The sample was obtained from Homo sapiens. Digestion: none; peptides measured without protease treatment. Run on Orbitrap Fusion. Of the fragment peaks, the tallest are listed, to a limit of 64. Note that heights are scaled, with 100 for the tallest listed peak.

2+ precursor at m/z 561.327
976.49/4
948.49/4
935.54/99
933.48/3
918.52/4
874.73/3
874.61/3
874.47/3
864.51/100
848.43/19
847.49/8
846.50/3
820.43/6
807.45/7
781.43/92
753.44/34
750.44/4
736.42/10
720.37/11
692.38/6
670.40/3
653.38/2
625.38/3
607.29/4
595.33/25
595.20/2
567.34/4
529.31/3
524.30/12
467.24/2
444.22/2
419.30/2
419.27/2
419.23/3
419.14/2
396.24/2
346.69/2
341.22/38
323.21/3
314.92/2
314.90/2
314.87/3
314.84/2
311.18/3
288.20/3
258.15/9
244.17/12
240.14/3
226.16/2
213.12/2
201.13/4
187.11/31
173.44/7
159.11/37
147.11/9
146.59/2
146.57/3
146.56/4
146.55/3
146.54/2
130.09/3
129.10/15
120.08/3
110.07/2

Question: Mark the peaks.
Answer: {"y1 +K": 147.11, "y2 +P": 244.17, "y3 +P": 341.22, "y8": 864.51, "y9 +A": 935.54, "b2 +SV": 187.11, "b3 +A": 258.15, "b7": 653.38, "b8 +Q": 781.43, "y1-H2O": 129.10, "y1-NH3": 130.09, "y2-H2O": 226.16, "y3-H2O": 323.21, "y8-NH3": 847.49, "y9-NH3": 918.52, "b3-H2O": 240.14, "a2": 159.11, "a7": 625.38, "a8": 753.44, "int. APAR": 396.24, "int. PARAQ": 524.30}

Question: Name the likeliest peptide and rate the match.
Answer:
1. SVAPARAQPPK | 99%

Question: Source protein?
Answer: Zinc finger protein 688 (ZNF688, P0C7X2), residues 145 to 155.

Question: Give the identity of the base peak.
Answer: For m/z 864.51, the assignment is y8: the last 8 residues (PARAQPPK), charge 1+.

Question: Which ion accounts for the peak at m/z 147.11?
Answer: The peak at m/z 147.11 is assigned to y1, which represents the last residue (K), charge 1+.